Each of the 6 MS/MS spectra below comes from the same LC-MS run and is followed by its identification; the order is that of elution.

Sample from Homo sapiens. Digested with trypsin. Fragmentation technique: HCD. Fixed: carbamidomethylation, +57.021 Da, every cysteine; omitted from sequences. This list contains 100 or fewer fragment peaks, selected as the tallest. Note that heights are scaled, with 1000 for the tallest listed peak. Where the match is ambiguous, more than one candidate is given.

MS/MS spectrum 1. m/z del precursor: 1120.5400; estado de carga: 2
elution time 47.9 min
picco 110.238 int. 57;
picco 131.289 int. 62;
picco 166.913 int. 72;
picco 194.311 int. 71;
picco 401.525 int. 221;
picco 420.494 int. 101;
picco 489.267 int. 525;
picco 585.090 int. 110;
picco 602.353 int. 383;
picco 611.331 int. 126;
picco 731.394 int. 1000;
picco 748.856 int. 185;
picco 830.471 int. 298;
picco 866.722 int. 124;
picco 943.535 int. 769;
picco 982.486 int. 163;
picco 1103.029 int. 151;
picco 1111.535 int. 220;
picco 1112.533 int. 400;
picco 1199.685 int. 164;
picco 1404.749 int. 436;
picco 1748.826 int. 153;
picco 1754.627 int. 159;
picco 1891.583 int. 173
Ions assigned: 489.267 -> y4; 602.353 -> y5; 731.394 -> y6; 830.471 -> y7; 943.535 -> y8; 1404.749 -> y12; 982.486 -> y17^2; 1111.535 -> precursor-18^2
Proposed peptides: {"FEQDTSQSM(ox)QVLVEIDQVK": "probable"}
Monoisotopic mass: 2239.0678 Da
Cleavages seen: 7 of 18
Neutral mass: 2239.065 Da

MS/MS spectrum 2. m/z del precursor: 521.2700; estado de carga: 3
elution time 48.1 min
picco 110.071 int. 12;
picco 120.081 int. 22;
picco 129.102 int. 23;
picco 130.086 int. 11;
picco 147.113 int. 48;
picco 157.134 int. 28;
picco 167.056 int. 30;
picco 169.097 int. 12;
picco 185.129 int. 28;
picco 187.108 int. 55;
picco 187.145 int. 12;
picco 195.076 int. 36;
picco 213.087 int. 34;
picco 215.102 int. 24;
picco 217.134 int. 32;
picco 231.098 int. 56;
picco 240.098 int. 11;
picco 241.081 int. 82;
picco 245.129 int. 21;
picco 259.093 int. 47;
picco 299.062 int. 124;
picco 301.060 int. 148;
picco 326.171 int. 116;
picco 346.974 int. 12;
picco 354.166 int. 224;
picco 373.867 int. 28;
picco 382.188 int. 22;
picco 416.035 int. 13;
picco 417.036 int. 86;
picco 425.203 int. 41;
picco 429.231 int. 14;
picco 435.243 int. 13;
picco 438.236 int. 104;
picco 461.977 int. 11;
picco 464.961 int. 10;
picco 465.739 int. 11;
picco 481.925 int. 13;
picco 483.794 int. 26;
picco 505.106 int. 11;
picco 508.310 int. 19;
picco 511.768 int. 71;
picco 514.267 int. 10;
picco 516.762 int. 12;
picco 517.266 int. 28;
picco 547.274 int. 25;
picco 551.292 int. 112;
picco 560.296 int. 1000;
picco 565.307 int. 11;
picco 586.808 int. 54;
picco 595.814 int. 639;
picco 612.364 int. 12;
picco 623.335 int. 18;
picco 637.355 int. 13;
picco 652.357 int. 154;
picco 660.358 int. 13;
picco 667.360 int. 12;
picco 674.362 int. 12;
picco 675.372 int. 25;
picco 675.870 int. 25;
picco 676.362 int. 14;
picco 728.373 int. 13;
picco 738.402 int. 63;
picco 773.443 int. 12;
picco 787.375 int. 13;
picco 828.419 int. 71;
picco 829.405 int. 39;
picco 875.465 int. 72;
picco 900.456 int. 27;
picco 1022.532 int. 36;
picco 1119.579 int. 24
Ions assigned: 147.113 -> y1; 508.310 -> y4; 637.355 -> y5; 738.402 -> y6; 875.465 -> y7; 438.236 -> y7^2; 1022.532 -> y8; 511.768 -> y8^2; 1119.579 -> y9; 560.296 -> y9^2; 595.814 -> y10^2; 652.357 -> y11^2; 435.243 -> y11^3; 259.093 -> b2; 129.102 -> y1-18; 130.086 -> y1-17; 429.231 -> y7-18^2; 551.292 -> y9-18^2; 586.808 -> y10-18^2; 241.081 -> b2-18; 354.166 -> b3-18; 425.203 -> b4-18; 231.098 -> a2; 157.134 -> int IA-28; 169.097 -> int AP; 185.129 -> int IA; 217.134 -> int PF-28; 245.129 -> int PF; 382.188 -> int PFH; 110.071 -> immonium H; 120.081 -> immonium F
Proposed peptides: {"EQ(deam)IAPFHTEFTIK": "confident"}
Monoisotopic mass: 1560.7824 Da
Cleavages seen: 9 of 12
Neutral mass: 1560.788 Da

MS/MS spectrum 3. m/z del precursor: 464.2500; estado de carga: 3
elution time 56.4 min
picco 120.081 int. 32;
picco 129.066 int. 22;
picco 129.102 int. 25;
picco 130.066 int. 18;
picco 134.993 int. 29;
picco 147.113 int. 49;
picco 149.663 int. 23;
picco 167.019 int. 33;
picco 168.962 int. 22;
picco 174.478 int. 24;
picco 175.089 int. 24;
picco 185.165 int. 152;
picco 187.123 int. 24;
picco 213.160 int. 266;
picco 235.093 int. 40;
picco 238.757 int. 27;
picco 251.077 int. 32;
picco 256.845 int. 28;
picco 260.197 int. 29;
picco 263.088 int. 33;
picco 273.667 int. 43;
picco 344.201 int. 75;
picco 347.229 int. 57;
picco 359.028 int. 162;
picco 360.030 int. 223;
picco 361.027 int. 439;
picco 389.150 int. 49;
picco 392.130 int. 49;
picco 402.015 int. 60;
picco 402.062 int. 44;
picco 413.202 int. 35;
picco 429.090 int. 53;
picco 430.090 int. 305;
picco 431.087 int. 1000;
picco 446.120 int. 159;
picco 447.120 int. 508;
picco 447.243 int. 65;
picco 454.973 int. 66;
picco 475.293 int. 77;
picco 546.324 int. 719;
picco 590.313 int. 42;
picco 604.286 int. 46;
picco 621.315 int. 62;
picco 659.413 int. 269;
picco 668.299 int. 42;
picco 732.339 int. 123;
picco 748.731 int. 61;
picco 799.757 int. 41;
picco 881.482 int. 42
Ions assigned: 147.113 -> y1; 260.197 -> y2; 347.229 -> y3; 475.293 -> y4; 546.324 -> y5; 273.667 -> y5^2; 659.413 -> y6; 213.160 -> b2; 344.201 -> b3; 604.286 -> b5; 732.339 -> b6; 129.102 -> y1-18; 185.165 -> a2; 389.150 -> int MEQ; 392.130 -> int MME
Proposed peptides: {"LVMMEQIAQSLK": "probable"}
Monoisotopic mass: 1389.7360 Da
Cleavages seen: 9 of 11
Neutral mass: 1389.728 Da

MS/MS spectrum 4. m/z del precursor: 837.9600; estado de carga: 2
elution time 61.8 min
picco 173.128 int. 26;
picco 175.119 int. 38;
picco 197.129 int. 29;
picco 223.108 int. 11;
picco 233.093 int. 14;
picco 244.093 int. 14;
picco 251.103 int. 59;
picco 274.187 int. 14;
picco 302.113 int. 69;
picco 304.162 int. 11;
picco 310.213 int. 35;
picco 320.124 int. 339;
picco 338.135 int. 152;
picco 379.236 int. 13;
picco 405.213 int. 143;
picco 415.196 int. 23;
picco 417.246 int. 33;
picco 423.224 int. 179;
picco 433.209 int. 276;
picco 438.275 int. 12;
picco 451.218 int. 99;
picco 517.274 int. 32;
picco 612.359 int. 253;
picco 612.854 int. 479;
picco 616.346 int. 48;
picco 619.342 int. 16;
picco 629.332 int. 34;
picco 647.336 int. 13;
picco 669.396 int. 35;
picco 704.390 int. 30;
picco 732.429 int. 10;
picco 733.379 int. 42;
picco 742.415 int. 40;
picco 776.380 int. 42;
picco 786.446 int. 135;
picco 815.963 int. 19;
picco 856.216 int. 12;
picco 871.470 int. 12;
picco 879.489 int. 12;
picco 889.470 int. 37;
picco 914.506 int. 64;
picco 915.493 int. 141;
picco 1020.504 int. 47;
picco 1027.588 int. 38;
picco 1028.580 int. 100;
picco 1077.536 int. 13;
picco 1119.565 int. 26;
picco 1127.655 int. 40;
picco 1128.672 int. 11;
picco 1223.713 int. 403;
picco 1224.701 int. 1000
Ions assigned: 175.119 -> y1; 274.187 -> y2; 517.274 -> y4; 616.346 -> y5; 786.446 -> y7; 915.493 -> y8; 1028.580 -> y9; 1127.655 -> y10; 1224.701 -> y11; 612.854 -> y11^2; 669.396 -> y12^2; 251.103 -> b2; 338.135 -> b3; 451.218 -> b4; 647.336 -> b6; 889.470 -> b8; 704.390 -> y13-17^2; 233.093 -> b2-18; 320.124 -> b3-18; 433.209 -> b4-18; 629.332 -> b6-18; 742.415 -> b7-18; 871.470 -> b8-18; 223.108 -> a2; 423.224 -> a4; 619.342 -> a6; 197.129 -> int PV; 244.093 -> int NE; 310.213 -> int IPV
Proposed peptides: {"YSSIPVIQ(deam)GIVNEVR": "confident"}
Monoisotopic mass: 1673.8988 Da
Cleavages seen: 11 of 14
Neutral mass: 1673.905 Da

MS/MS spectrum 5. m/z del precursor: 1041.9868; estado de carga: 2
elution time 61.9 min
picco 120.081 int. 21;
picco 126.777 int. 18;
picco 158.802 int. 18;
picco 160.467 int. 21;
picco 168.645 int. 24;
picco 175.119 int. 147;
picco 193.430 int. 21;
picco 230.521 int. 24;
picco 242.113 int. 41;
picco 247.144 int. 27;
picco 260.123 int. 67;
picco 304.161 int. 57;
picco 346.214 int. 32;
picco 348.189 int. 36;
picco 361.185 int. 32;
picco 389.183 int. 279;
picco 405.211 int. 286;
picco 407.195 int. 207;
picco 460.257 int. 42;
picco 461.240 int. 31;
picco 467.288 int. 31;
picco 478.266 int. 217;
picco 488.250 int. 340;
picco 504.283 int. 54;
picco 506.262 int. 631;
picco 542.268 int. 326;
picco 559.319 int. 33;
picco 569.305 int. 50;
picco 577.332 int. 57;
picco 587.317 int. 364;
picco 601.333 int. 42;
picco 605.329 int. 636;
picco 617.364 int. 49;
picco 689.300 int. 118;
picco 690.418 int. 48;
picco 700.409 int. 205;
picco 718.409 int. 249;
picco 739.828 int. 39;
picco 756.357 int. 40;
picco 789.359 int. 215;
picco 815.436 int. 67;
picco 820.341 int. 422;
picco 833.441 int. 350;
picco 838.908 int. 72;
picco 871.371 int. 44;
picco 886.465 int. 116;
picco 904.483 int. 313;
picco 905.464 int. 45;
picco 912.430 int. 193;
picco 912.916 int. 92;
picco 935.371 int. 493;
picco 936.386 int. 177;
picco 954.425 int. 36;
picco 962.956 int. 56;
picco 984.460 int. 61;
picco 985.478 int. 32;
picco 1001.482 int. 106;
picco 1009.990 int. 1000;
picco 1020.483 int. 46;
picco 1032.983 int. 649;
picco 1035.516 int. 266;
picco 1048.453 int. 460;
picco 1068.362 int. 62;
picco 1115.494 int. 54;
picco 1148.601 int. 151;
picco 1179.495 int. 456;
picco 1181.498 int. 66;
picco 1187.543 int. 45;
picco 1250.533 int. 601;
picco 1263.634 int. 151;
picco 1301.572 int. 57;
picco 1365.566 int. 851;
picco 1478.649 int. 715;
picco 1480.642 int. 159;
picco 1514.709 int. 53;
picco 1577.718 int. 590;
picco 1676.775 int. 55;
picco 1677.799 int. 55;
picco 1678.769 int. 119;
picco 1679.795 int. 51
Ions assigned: 175.119 -> y1; 304.161 -> y2; 405.211 -> y3; 542.268 -> y4; 689.300 -> y5; 820.341 -> y6; 935.371 -> y7; 1048.453 -> y8; 1179.495 -> y9; 1250.533 -> y10; 1365.566 -> y11; 1478.649 -> y12; 739.828 -> y12^2; 1577.718 -> y13; 789.359 -> y13^2; 1676.775 -> y14; 838.908 -> y14^2; 912.430 -> y15^2; 962.956 -> y16^2; 260.123 -> b3; 407.195 -> b4; 506.262 -> b5; 605.329 -> b6; 718.409 -> b7; 833.441 -> b8; 904.483 -> b9; 1035.516 -> b10; 1148.601 -> b11; 1263.634 -> b12; 1678.769 -> b15; 871.371 -> y7-64; 984.460 -> y8-64; 1115.494 -> y9-64; 954.425 -> y16-17^2; 242.113 -> b3-18; 389.183 -> b4-18; 488.250 -> b5-18; 587.317 -> b6-18; 700.409 -> b7-18; 815.436 -> b8-18; 886.465 -> b9-18; 478.266 -> a5; 577.332 -> a6; 690.418 -> a7; 1009.990 -> precursor-64^2; 1032.983 -> precursor-18^2; 247.144 -> int FV; 346.214 -> int FVV; 120.081 -> immonium F
Proposed peptides: {"TGTFVVIDAMLDMM(ox)HTER": "probable"}
Monoisotopic mass: 2081.9584 Da
Cleavages seen: 16 of 17
Neutral mass: 2081.959 Da

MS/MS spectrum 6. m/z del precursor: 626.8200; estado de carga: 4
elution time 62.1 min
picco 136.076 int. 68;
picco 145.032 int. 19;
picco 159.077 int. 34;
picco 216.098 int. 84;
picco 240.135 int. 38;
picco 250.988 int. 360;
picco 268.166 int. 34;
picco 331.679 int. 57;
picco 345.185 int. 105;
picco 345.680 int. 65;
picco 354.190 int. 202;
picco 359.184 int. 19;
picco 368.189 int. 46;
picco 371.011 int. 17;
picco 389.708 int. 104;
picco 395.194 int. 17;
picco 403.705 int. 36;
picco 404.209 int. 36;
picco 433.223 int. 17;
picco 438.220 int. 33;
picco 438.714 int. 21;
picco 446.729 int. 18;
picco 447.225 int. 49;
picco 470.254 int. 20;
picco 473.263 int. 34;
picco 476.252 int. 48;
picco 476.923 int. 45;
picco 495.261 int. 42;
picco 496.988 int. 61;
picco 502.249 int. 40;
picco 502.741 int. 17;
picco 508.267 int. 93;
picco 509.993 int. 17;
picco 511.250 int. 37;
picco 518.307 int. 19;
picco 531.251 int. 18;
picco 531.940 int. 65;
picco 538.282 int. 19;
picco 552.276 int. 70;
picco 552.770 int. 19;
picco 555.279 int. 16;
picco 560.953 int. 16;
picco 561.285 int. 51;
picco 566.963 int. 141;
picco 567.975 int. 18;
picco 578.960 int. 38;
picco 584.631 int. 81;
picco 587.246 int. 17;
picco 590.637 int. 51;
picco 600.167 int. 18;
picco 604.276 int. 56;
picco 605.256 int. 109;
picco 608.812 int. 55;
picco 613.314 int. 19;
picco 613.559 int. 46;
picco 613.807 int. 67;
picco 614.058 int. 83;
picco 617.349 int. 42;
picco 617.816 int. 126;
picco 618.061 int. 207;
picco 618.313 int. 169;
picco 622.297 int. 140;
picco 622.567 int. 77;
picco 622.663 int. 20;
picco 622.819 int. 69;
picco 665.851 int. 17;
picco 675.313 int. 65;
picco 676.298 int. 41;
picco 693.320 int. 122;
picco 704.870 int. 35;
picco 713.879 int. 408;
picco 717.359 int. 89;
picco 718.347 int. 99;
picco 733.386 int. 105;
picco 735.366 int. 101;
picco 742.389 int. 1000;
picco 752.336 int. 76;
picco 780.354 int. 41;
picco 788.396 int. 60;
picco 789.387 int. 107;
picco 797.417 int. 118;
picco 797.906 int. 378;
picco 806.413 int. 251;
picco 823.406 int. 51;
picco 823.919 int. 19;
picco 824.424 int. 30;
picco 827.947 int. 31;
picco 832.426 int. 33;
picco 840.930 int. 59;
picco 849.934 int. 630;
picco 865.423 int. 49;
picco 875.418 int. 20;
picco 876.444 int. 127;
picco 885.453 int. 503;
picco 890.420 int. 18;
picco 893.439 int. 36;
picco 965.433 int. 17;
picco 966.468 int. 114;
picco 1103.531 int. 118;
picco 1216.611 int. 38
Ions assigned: 508.267 -> y3; 752.336 -> y5; 865.423 -> y6; 966.468 -> y7; 1103.531 -> y8; 1216.611 -> y9; 608.812 -> y9^2; 713.879 -> y11^2; 476.252 -> y11^3; 742.389 -> y12^2; 495.261 -> y12^3; 849.934 -> y14^2; 566.963 -> y14^3; 885.453 -> y15^2; 590.637 -> y15^3; 735.366 -> b6; 368.189 -> b6^2; 806.413 -> b7; 403.705 -> b7^2; 893.439 -> b8; 447.225 -> b8^2; 511.250 -> b9^2; 704.870 -> y11-18^2; 733.386 -> y12-18^2; 797.417 -> y13-18^2; 797.906 -> y13-17^2; 840.930 -> y14-18^2; 876.444 -> y15-18^2; 240.135 -> b2-17; 604.276 -> b5-18; 605.256 -> b5-17; 717.359 -> b6-18; 718.347 -> b6-17; 359.184 -> b6-18^2; 788.396 -> b7-18; 789.387 -> b7-17; 395.194 -> b7-17^2; 875.418 -> b8-18; 438.220 -> b8-18^2; 438.714 -> b8-17^2; 502.249 -> b9-18^2; 502.741 -> b9-17^2; 531.251 -> b10-17^2; 622.567 -> precursor-17^4; 159.077 -> int AS; 216.098 -> int SQ; 268.166 -> int GPL; 136.076 -> immonium Y; 404.209 -> b7^2 M+1; 622.819 -> precursor-17^4 M+1
Proposed peptides: {"QKDSYIASQGPLLHTIEDFWR": "confident"}
Monoisotopic mass: 2503.2496 Da
Cleavages seen: 11 of 20
Neutral mass: 2503.251 Da